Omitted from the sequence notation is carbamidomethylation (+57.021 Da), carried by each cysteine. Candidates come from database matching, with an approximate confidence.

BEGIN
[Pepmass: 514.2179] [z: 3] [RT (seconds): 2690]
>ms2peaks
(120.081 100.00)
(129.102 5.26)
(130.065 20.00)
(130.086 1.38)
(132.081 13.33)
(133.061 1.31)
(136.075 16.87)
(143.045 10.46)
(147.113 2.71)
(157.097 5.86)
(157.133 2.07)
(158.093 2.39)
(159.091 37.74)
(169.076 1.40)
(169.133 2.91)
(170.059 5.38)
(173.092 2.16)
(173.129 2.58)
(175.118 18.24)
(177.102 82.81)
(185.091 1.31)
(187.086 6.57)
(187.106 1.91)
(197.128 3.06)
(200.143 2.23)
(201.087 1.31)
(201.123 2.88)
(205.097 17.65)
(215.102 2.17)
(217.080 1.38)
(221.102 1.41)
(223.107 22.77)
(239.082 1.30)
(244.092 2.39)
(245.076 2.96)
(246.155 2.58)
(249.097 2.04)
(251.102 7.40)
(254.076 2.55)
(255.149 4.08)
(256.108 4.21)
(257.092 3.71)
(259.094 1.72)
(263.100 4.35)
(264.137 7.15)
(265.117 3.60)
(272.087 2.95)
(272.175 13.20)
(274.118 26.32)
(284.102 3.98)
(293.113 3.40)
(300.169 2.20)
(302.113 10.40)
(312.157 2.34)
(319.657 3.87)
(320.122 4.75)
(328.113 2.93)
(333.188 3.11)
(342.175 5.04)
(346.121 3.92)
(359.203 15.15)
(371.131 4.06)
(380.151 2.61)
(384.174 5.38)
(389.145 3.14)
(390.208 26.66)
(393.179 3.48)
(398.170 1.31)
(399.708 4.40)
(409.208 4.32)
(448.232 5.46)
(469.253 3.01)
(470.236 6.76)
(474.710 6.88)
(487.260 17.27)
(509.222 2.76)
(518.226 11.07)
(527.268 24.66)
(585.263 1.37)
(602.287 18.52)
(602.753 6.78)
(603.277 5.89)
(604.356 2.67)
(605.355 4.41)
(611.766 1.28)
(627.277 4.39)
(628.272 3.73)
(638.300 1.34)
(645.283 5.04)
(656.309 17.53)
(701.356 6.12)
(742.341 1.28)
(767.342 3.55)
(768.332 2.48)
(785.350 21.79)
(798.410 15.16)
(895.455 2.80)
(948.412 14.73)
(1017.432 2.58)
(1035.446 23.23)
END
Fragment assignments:
m/z 120.081: immonium F
m/z 136.075: immonium Y
m/z 158.093: y1-NH3
m/z 159.091: immonium W
m/z 175.118: y1
m/z 177.102: a2
m/z 187.086: b2-H2O
m/z 205.097: b2
m/z 223.107: int SY-CO
m/z 246.155: y2
m/z 251.102: int SY
m/z 256.108: int WS-H2O
m/z 259.094: int EE
m/z 263.100: int FD
m/z 264.137: y5²⁺
m/z 265.117: int YE-CO
m/z 274.118: int WS
m/z 293.113: int YE
m/z 302.113: b3-H2O
m/z 319.657: y6-H2O²⁺
m/z 320.122: b3
m/z 333.188: y3
m/z 371.131: int DWS-H2O
m/z 384.174: y7-H2O²⁺
m/z 389.145: int DWS
m/z 390.208: y4
m/z 393.179: y7²⁺
m/z 474.710: y8²⁺
m/z 509.222: y9-H2O²⁺
m/z 518.226: y9²⁺
m/z 527.268: y5
m/z 602.753: y10-NH3²⁺
m/z 638.300: y6-H2O
m/z 656.309: y6
m/z 767.342: y7-H2O
m/z 768.332: y7-NH3
m/z 785.350: y7
m/z 948.412: y8
m/z 1017.432: y9-H2O
m/z 1035.446: y9
Possible identities:
#1 GFDWSYEEHGSAR, firm
PTMs: none
Chemical formula: C68H89N19O23
Theoretical neutral mass: 1539.6379 Da
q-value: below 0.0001
Protein match: Negative elongation factor E (Nelfe, P19426)
Protein positions: 165-177
Taxon: Mus musculus
Order not shown by the fragments: G1-F2

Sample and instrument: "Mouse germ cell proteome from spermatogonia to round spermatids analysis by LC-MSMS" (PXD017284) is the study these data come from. The origin of the sample is Mus musculus. Conditions of this sample: material: male germ cells; time: round spermatids; fraction: fraction 1. Proteolysis was carried out with trypsin. Fragmentation: HCD; instrument: Q Exactive HF.